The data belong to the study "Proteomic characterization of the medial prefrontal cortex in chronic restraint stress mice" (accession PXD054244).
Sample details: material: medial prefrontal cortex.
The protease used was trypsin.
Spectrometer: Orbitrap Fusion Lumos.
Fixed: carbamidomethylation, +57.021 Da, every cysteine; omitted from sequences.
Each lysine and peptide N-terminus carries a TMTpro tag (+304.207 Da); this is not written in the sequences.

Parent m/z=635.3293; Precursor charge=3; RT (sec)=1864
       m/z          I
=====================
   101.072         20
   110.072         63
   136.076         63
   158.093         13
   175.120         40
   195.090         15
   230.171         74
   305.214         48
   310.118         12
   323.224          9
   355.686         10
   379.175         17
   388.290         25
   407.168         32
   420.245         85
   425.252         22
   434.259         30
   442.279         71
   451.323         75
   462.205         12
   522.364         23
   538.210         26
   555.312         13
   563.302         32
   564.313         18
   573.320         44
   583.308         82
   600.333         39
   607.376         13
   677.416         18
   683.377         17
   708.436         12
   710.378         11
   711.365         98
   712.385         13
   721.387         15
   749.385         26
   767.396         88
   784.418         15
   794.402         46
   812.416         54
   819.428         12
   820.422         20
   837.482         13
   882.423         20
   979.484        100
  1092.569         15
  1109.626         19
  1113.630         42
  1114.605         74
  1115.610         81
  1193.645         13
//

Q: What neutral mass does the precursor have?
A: With 1.00728 as the proton mass, (m/z − 1.00728) × 3 = 1902.966 Da.

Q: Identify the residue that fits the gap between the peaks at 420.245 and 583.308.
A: The distance between the peaks is 163.063, which fits the residue mass of tyrosine (Y), 163.063.

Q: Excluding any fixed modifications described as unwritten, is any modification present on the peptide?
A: The answer is no.

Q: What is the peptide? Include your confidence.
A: DYQTLPDGHMPAVR
Confidence in the match: 0.99

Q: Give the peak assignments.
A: 101.072 imm. Q, 110.072 imm. H, 136.076 imm. Y, 158.093 y1-NH3, 175.120 y1, 195.090 GH internal, 305.214 intact tag, 310.118 DGH internal, 407.168 PDGH internal, 420.245 b1, 425.252 y4-NH3, 442.279 y4, 538.210 PDGHM internal, 555.312 a2, 573.320 y5, 583.308 b2, 683.377 a3, 710.378 y6, 711.365 b3, 767.396 y7, 784.418 a4, 794.402 b4-H2O, 812.416 b4, 882.423 y8, 979.484 y9, 1092.569 y10

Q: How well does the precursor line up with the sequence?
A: We calculate m/z 635.3267, so the error is +4.1 ppm.

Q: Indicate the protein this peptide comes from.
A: Actin-binding LIM protein 1 (Ablim1, Q8K4G5), residues 770 to 783.